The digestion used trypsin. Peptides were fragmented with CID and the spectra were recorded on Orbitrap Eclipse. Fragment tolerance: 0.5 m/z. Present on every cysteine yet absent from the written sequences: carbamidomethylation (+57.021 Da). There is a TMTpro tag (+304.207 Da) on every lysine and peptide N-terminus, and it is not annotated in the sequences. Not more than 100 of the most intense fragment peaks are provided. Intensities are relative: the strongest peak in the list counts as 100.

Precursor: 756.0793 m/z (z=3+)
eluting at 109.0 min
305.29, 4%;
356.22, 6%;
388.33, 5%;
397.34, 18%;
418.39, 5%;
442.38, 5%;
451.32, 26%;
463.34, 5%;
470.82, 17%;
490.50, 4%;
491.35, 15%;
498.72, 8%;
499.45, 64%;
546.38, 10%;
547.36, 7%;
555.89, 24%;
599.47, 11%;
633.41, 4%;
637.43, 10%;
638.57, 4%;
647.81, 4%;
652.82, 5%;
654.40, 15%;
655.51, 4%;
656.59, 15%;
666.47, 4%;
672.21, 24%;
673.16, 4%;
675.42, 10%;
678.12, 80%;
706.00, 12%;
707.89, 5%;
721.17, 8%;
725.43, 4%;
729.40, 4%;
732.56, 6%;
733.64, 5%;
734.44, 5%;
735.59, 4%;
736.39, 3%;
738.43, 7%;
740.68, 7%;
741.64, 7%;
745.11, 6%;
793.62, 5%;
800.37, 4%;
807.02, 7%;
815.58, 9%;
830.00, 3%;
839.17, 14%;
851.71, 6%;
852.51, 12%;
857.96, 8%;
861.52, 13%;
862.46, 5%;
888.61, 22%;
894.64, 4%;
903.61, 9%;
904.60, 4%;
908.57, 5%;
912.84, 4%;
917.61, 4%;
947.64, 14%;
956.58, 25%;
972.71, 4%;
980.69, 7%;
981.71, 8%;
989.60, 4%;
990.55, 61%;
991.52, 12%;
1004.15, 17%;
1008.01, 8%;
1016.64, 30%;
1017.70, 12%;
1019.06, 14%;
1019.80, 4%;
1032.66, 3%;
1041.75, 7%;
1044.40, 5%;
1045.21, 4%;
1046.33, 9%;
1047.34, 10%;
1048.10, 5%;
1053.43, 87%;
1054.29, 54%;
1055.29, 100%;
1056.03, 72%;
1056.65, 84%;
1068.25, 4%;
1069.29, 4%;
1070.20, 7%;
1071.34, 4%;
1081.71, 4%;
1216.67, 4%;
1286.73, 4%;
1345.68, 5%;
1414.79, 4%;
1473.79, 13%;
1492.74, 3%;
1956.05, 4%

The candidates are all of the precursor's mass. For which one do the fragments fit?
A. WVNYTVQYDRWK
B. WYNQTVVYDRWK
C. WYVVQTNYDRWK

Option C. How many b and y ions match? 11 for A, 12 for B and 18 for C.

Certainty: very strong
Ions assigned:
397.34	y3++
451.32	y1
463.34	a1
491.35	b1
499.45	y9-H2O+++
637.43	y2
638.57	y2 isotope
654.40	b2
655.51	b2 isotope
707.89	y8++
725.43	a3
793.62	y3
815.58	b10++
852.51	b4
888.61	y11++
980.69	b5
1081.71	b6
1286.73	y7
1414.79	y8
1473.79	b9